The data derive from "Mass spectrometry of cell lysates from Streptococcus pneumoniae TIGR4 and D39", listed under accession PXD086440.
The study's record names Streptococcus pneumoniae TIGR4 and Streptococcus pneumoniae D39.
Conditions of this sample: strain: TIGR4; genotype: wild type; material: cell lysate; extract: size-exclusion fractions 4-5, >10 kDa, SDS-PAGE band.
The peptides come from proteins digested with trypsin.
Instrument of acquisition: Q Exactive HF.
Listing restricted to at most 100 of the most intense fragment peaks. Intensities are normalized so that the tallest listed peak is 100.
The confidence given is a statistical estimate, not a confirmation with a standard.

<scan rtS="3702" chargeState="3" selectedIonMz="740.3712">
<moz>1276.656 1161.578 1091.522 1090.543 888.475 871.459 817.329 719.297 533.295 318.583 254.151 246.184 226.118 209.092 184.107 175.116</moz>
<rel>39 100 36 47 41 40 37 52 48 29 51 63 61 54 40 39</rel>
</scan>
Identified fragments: 1161.578 (y11); 246.184 (y2); 226.118 (b2-NH3); 533.295 (y5); 1090.543 (y10); 888.475 (y8); 871.459 (y8-NH3); 817.329 (b7)
Match: NKENTDDKIAAMQNLSAEVK
How sure: 90%
PTMs: none
Molecular formula: C91H155N27O35S
Calculated monoisotopic mass: 2218.0900 Da
Intensity explained: 56%
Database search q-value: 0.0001
From protein: Serine--tRNA ligase (serS, Q04M63)
Protein positions: 65-84
Order not shown by the fragments: N1-D7, K8-I9, A11-M12, Q13-L15, S16-E18, V19-K20